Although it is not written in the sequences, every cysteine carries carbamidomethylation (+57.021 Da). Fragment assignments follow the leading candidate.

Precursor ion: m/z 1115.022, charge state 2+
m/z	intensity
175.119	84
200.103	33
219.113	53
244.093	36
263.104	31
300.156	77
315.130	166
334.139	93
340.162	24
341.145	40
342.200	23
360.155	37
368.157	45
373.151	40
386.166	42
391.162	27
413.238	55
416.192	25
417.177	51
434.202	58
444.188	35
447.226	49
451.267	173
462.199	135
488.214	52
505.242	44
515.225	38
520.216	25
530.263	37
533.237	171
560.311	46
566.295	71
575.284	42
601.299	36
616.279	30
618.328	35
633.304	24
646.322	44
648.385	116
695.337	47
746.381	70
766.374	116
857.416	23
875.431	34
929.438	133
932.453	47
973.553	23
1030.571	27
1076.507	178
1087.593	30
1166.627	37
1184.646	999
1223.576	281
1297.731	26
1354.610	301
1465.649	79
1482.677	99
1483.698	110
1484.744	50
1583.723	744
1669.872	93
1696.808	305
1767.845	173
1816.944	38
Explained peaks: 175.119: y1 | 200.103: b3 | 219.113: FA internal | 244.093: GAD internal | 263.104: DF internal | 315.130: b4 | 334.139: ADF internal | 391.162: GADF internal | 434.202: a5 | 444.188: b5-H2O | 447.226: DFAI internal | 451.267: y3 | 462.199: b5 | 505.242: a6 | 515.225: b6-H2O | 533.237: b6 | 566.295: y4 | 618.328: a7 | 646.322: b7 | 695.337: y5 | 766.374: y6 | 857.416: b9-H2O | 875.431: b9 | 929.438: y7 | 1076.507: y8 | 1223.576: y9 | 1354.610: y10 | 1465.649: y11-NH3 | 1482.677: y11 | 1583.723: y12 | 1696.808: y13 | 1767.845: y14
Possible identities:
  AGADFAITQMFFYAEDYLR (99%)
Chemical formula: C104H145N23O30S
Monoisotopic mass: 2228.0248 Da
Bond coverage: 15 of 18
Protein: Methylenetetrahydrofolate reductase (metF, A0ABY3Z870)
Taxon: Streptomyces rimosus
Observed mass: 2228.029 Da

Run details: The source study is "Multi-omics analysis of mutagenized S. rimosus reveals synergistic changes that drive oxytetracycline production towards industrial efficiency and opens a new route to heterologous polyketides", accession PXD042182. The analysed material came from Streptomyces rimosus subsp. rimosus. Recorded for this sample: material: cells. The digest was prepared with trypsin. The data come from Q Exactive HF. Multiply charged fragments may be listed at their singly charged m/z, since the data were charge-deconvoluted.